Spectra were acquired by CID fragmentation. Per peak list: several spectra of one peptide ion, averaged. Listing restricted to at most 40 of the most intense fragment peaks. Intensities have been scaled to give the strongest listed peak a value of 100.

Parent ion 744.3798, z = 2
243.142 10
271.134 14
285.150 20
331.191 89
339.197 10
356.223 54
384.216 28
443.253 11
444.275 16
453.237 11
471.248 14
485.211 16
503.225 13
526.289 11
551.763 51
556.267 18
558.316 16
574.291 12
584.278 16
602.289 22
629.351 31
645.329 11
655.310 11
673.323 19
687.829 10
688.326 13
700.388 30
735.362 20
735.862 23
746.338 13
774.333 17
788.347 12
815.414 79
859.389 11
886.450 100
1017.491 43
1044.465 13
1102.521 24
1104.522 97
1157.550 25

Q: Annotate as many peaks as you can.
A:
886.450	y_9
1104.522	y_11
331.191	y_3
815.414	y_8
356.223	a_5
1017.491	y_10
629.351	y_6
700.388	y_7
384.216	b_5
1157.550	b_13
735.862	precursor-NH3^2+
602.289	b_7
735.362	precursor-H2O^2+
285.150	b_4
673.323	b_8
444.275	y_4
584.278	b_7-H2O
558.316	y_5
271.134	int. GGGV
471.248	b_6
1044.465	b_12
688.326	y_15^2+ isotope
574.291	a_7
788.347	b_9
859.389	b_10
645.329	a_8
655.310	b_8-H2O
453.237	b_6-H2O
443.253	a_6
687.829	y_15^2+

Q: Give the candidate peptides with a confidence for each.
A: LGGGVSMAN[Deamidated]AANIPSK
Confidence in the match: secure

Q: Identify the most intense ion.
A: The peak at m/z 886.450 is the ion y_9, which here means the last 9 residues (ANAANIPSK), charge 1+.

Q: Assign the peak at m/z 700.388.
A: mz=700.388; ion=y_7; description=the last 7 residues (AANIPSK), charge 1+

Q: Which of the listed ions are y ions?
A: y3, y4, y5, y6, y7, y8, y9, y10, y11 and y15.